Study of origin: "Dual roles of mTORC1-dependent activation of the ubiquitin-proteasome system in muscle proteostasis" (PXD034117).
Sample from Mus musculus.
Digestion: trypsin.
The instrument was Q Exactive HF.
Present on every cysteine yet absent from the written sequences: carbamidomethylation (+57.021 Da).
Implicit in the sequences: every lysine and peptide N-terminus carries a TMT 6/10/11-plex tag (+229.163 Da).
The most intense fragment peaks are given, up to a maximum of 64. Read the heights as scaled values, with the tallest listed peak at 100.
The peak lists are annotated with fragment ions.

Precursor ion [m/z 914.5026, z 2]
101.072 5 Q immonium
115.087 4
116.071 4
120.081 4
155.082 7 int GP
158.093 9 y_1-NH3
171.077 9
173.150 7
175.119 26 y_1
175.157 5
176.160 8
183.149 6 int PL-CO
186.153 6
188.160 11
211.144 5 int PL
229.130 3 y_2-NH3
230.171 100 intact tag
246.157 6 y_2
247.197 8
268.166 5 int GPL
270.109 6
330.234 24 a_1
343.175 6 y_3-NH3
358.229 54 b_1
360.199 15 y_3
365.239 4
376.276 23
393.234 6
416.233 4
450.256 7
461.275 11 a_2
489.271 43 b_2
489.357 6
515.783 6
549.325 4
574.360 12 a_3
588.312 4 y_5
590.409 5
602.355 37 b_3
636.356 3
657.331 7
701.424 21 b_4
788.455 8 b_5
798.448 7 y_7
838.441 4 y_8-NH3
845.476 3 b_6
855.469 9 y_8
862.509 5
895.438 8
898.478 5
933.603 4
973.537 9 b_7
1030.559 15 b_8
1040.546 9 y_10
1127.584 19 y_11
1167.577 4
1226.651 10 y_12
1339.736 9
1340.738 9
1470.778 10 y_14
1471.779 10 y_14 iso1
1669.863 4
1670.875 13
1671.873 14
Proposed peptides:
* QMLVSGQGPLVENAR - very strong
Mods: only the fixed ones
Elemental formula: C75[13C]4H135N22[15N]O24S
Theoretical neutral mass: 1826.9876 Da
Share of listed intensity explained: 70%
Protein match: Haloacid dehalogenase-like hydrolase domain-containing 5 (Hdhd5, Q91WM2)
Residues: 133-147
Neutral mass: 1826.991 Da
Likely interfering peptide: YGVSGSDQTLTIK, 2+, precursor 914.02. Ions: y_1 = 376.276, b_2 = 450.256, b_3 = 549.325, y_3 = 590.409, b_4 = 636.356, b_7 = 895.438